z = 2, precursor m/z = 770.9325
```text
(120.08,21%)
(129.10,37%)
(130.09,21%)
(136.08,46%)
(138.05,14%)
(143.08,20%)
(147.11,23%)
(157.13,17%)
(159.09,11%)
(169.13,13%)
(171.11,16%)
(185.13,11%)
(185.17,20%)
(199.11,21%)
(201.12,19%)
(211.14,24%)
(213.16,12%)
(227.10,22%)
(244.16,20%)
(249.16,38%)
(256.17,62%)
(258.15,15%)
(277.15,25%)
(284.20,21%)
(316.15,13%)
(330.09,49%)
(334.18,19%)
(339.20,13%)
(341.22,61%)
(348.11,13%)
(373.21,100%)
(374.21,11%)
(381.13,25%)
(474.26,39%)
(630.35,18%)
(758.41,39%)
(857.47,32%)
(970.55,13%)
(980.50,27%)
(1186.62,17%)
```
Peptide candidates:
1. AALVDTLVGAGVTPEK: near certain
Chemical formula: C68H117N17O23
Monoisotopic mass: 1539.8508 Da
Precursor error: -0.2 ppm
Bond coverage: 10 of 15
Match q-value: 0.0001
Order taken from the database: D5-T6, G9-A10, G11-V12, P14-E15
Interpreted peaks:
129.10  y1-H2O
130.09  y1-NH3
143.08  b2
147.11  y1
256.17  b3
258.15  y2-H2O
284.20  internal ALV
316.15  internal VDT
341.22  internal LVGA
373.21  y3
474.26  y4
630.35  y6
758.41  y8
857.47  y9
970.55  y10
1186.62  y12

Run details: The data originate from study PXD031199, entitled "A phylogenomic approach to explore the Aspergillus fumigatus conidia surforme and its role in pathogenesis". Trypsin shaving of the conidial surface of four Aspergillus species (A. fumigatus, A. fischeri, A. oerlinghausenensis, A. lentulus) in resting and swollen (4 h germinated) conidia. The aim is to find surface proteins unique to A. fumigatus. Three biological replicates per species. Sample conditions: material: conidial surface peptides (trypsin shaving); medium: potato dextrose agar. The digest was prepared with trypsin. Instrument for these spectra: Q Exactive HF.